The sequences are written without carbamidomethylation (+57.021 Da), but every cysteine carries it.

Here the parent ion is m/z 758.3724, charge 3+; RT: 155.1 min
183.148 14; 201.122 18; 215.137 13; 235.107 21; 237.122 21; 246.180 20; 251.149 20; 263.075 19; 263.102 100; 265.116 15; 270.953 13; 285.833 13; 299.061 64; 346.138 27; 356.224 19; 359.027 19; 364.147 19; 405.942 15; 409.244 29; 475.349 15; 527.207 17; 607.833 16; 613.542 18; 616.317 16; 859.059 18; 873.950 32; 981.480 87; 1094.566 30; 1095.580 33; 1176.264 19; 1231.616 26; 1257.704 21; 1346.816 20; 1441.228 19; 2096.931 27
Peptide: FDTYLSSDIHLTAGDEVYVK (prob. 90%)
Formula: C103H153N23O35 | Share of listed intensity explained: 57% | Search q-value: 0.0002 | Precursor neutral mass: 2272.095 Da | Stretches of unproven order: F1-D2, L5-I9, T12-V17, V19-K20
Annotation: int LS = 201.122, int LT = 215.137, a2 = 235.107, int TY-28 = 237.122, y2 = 246.180, int IH = 251.149, b2 = 263.102, int TY = 265.116, b3-18 = 346.138, b3 = 364.147, y3 = 409.244, b4 = 527.207, y11^2 = 616.317, y16^2 = 873.950, y9 = 981.480, y10 = 1094.566, y11 = 1231.616

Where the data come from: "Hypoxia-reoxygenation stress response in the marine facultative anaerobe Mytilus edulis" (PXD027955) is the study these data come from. The specimen is from Mytilus edulis. Conditions of this sample: material: digestive gland mitochondria; extract: phosphoprotein enrichment; treatment: hypoxia-reoxygenation (10 min anoxia, 15 min reoxygenation). Digestion enzyme: trypsin. The instrument in this experiment was Q Exactive.